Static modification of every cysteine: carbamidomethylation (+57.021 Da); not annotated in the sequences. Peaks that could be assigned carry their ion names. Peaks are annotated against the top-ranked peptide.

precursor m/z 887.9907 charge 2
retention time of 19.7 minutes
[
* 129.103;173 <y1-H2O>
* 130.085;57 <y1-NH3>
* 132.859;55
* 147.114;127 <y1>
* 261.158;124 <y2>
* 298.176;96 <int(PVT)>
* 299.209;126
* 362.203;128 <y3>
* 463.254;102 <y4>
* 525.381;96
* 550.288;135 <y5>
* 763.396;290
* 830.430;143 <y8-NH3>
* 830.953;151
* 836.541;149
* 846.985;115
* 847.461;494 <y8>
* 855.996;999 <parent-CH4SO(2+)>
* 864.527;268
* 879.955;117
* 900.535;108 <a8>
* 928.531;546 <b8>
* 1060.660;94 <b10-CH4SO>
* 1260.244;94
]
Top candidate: IRM[Oxidation]GLEVIPVTSTTNK, probability 0.90
Theoretical neutral mass: 1773.9659 Da; Share of listed intensity explained: 69%; Backbone bonds with an ion: 6 of 15; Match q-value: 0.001; Species: Homo sapiens

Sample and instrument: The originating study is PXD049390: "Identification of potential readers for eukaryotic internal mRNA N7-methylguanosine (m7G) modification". The sample material stems from Homo sapiens. Conditions of this sample: strain: HepG2; material: cell lysate; extract: biotinylated RNA probe streptavidin pull-down; fraction: gel band 04. Proteins were digested with trypsin. Tandem mass spectra were obtained on Orbitrap Fusion Lumos.